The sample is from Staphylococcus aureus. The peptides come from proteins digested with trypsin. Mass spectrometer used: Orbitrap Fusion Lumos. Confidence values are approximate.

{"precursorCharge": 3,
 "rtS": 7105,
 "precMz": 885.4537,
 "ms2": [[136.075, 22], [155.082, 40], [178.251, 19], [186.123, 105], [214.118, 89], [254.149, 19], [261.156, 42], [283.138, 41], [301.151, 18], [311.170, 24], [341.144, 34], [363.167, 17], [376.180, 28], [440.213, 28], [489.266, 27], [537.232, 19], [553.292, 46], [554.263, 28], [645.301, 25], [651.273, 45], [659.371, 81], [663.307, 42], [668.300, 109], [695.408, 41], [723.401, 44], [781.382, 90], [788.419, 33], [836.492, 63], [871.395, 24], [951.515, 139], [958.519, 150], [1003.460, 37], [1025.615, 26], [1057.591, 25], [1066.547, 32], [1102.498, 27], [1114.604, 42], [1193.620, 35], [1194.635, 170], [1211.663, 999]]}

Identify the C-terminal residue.
Lysine (K)

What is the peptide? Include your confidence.
1) NVSFTNPQDVNNIPGVGLEGLIDNK, very strong, 99%

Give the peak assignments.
{"y2": 261.156, "y3": 376.180, "y4": 489.266, "y6": 659.371, "y7": 788.419, "y9": 958.519, "y10": 1057.591, "y11": 1114.604, "y12": 1211.663, "b2": 214.118, "b3": 301.151, "b6": 663.307, "b9": 1003.460, "b10": 1102.498, "y12-NH3": 1194.635, "b3-H2O": 283.138, "b6-H2O": 645.301, "b8-NH3": 871.395, "a2": 186.123, "PG internal": 155.082, "PGV internal": 254.149, "PGVG internal": 311.170, "PQD internal": 341.144, "FTN internal": 363.167, "PQDV internal": 440.213, "PQDVNN internal": 668.300}

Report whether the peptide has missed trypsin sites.
None were missed.